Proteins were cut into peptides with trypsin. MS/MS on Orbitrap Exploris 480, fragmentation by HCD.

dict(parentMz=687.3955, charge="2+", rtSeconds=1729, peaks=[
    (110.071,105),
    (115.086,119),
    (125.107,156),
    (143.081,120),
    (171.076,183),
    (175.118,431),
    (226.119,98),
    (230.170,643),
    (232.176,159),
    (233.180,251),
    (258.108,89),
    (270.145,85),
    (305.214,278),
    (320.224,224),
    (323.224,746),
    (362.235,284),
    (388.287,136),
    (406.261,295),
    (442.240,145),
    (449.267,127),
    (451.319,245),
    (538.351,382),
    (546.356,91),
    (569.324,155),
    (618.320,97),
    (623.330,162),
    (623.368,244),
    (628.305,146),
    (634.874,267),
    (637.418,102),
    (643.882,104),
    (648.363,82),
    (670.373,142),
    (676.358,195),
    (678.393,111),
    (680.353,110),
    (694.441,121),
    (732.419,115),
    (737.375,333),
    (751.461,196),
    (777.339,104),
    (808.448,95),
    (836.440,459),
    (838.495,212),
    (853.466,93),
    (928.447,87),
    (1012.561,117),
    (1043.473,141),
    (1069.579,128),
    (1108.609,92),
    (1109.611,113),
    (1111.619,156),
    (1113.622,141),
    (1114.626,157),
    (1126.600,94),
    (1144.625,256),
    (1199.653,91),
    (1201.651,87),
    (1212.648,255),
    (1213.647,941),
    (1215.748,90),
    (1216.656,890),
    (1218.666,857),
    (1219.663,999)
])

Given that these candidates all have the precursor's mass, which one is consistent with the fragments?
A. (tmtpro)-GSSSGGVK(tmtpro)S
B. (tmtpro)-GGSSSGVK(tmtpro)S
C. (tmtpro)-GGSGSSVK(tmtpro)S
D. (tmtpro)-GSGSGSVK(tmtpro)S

It's A: (tmtpro)-GSSSGGVK(tmtpro)S. Matches among the b and y ions: 13 for A, 9 for B, 7 for C and 8 for D.

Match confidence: 99%
Peaks accounted for:
b7: 836.440
y2: 538.351
b6: 737.375
b1: 362.235
whole tag: 305.214
b8++: 634.874
y6: 838.495
y5: 751.461
b4: 623.330
b2: 449.267
y4: 694.441
y8: 1012.561
precursor-H2O++: 678.393
b5: 680.353
y3: 637.418
a7: 808.448